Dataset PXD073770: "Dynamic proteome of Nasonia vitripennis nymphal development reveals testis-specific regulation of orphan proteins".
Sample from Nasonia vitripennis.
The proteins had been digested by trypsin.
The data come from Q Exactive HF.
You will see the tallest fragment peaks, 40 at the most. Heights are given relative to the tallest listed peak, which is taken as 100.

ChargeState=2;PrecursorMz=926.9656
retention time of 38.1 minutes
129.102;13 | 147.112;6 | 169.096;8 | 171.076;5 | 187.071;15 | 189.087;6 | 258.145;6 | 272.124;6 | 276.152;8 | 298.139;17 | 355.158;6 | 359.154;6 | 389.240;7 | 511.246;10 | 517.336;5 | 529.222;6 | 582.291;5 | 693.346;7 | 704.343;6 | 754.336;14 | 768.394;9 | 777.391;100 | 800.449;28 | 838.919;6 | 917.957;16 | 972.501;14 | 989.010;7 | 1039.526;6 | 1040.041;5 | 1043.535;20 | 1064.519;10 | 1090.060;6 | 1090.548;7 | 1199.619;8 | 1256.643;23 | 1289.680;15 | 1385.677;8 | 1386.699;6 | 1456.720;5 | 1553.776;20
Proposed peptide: EGIPAEGGVAGDGPEKIEK - very strong
Modifications: none
Error: -2.6 ppm
Protein: Uncharacterized protein (100119412, A0A7M7G403)
Position in protein: 19-37
Precursor neutral mass: 1851.917 Da
Stretches of unproven order: E1-G2, G8-V9, G11-D12, G13-E15
Marked peaks: 147.112: y(1); 276.152: y(2); 389.240: y(3); 517.336: y(4); 800.449: y(7); 972.501: y(9); 1043.535: y(10); 1199.619: y(12); 1256.643: y(13); 1385.677: y(14); 693.346: y(14)++; 1456.720: y(15); 1553.776: y(16); 777.391: y(16)++; 187.071: b(2); 129.102: y(1)-H2O; 258.145: y(2)-H2O; 768.394: y(16)-H2O++; 917.957: p-H2O++; 169.096: int PA; 298.139: int PAE; 355.158: int PAEG; 511.246: int PAEGGV